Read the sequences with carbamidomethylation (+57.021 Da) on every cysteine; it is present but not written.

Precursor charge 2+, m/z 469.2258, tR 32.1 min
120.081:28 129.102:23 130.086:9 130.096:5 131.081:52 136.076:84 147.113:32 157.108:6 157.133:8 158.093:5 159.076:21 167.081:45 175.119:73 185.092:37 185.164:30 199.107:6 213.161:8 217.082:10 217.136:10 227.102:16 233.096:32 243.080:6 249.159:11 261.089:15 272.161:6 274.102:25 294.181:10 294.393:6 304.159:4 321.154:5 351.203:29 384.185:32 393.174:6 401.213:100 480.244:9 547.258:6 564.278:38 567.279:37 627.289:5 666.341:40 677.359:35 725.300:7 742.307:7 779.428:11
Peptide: EMLYPER - high
Formula: C41H64N10O13S
Calculated mass: 936.4375 Da
From protein: RNA polymerase-associated protein RapA (rapA, B4F2H6)
Organism: Proteus mirabilis
Observed mass: 936.437 Da
Labelled peaks: Imm-Y at 136.076, y1-H2O at 157.108, y1-NH3 at 158.093, y1 at 175.119, PE-CO internal at 199.107, PE internal at 227.102, a2 at 233.096, b2-H2O at 243.080, b2 at 261.089, y2 at 304.159, y3-NH3 at 384.185, y3 at 401.213, y4 at 564.278, y5 at 677.359

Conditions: Species listed for the study: Candida albicans and Proteus mirabilis HI4320. Recorded for this sample: strain: HI4320; medium: KBM cell culture medium; treatment: none (unconditioned medium); time: 5 h. Proteins were digested with trypsin. Instrument = Q Exactive HF.